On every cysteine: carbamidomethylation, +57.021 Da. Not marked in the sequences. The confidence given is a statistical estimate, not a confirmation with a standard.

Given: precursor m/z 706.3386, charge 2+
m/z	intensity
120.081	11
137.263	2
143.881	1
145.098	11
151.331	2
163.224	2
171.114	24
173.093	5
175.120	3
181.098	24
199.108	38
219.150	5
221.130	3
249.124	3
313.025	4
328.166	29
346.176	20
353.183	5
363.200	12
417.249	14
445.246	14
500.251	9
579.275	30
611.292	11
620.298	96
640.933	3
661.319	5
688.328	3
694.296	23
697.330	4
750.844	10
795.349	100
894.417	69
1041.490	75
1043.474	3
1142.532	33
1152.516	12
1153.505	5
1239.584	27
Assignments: 120.081 imm F | 145.098 a2 | 171.114 internal TP-CO | 173.093 b2 | 175.120 y1 | 181.098 internal TP-H2O | 199.108 internal TP | 221.130 internal TF-CO | 249.124 internal TF | 346.176 y3-NH3 | 353.183 b4-H2O | 363.200 y3 | 445.246 internal PTFV | 500.251 b5-H2O | 579.275 y5 | 611.292 y11-H2O++ | 620.298 y11++ | 661.319 internal PTFVTD | 694.296 y6 | 697.330 p-H2O++ | 795.349 y7 | 894.417 y8 | 1041.490 y9 | 1142.532 y10 | 1239.584 y11
Best match: ATPTFVTDSESTR
Assignment confidence: 99%
Molecular formula: C59H94N16O24 | Error: -0.0 ppm | Matched intensity: 87% | Bonds covered: 9 of 12 | From protein: Nuclear receptor subfamily 2 group C member 1 (NR2C1, P13056) | Observed mass: 1410.663 Da | Residues the ladder does not order: A1-T2, S9-E10, S11-T12

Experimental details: The sample material stems from Homo sapiens. Fragmentation was done with HCD.